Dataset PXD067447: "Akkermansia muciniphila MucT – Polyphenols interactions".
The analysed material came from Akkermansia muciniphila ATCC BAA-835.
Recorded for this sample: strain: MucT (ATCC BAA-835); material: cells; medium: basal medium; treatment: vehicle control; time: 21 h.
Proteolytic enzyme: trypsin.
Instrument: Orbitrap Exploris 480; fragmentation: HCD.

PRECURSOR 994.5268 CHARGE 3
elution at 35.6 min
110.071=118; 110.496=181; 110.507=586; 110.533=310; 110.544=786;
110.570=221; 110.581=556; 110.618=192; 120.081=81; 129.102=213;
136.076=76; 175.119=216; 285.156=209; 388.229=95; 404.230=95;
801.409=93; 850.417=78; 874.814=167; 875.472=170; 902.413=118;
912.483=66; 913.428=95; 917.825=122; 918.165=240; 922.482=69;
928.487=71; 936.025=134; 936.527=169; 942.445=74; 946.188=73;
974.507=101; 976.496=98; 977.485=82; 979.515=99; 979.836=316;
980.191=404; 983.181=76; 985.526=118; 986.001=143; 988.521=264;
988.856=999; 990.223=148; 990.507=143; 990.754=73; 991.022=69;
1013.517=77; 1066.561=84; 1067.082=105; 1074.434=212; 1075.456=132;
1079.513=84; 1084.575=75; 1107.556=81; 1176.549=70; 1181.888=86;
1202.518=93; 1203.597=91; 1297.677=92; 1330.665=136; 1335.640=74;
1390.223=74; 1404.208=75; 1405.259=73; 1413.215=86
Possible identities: {"TEESLTHAIERIPQLRKEFWENVR": "60%"}
Precursor neutral mass: 2980.559 Da
Peak assignments: 175.119 = y1 | 388.229 = y3 | 850.417 = y6 | 1107.556 = y8 | 936.025 = y14^2 | 874.814 = y21^3 | 917.825 = y22^3 | 1066.561 = b18^2 | 1297.677 = b21^2 | 1404.208 = b23^2 | 988.521 = prec-H2O^3 | 988.856 = prec-NH3^3 | 110.071 = H immonium | 120.081 = F immonium | 918.165 = y22^3 isotope | 936.527 = y14^2 isotope